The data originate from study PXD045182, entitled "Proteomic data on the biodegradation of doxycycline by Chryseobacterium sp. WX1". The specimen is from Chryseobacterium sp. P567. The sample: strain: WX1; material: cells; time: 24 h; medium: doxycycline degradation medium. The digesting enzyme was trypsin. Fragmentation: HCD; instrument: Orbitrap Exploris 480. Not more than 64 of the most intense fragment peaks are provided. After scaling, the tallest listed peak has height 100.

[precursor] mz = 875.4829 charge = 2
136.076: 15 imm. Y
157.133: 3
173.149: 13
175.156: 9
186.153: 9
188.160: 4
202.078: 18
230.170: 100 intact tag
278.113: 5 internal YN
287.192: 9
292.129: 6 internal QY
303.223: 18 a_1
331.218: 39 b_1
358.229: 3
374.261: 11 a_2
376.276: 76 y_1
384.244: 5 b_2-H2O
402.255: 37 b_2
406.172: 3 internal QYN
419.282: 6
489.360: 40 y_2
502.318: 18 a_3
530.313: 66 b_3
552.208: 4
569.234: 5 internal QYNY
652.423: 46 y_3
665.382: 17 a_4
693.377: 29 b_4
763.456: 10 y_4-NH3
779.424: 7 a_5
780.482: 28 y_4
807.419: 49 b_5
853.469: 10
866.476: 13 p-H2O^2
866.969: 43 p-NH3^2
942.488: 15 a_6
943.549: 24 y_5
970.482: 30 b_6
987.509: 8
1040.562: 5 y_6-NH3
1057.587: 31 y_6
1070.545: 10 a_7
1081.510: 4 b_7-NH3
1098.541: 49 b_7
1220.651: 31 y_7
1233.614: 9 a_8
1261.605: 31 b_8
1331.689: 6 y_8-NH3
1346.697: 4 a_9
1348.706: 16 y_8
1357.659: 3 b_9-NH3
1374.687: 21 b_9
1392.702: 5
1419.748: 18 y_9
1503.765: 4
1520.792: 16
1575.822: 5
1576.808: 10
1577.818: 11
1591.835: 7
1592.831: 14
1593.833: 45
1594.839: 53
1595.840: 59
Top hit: [TMT6plex]-TAQYNYQYLK[TMT6plex]
Est. probability: 99%
Modifications: a TMT 6/10/11-plex tag on the N-terminus and a TMT 6/10/11-plex tag on K10
Chemical formula: C76[13C]8H126N16[15N]2O22
Calculated mass: 1748.9503 Da
Explained intensity: 75%
Bonds covered: 9 of 9
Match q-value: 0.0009
From protein: TonB-dependent siderophore receptor (EU348_19685, A0A411DSC4)
Observed mass: 1748.951 Da
Cleavage: one end was not made by the enzyme
Stretches of unproven order: none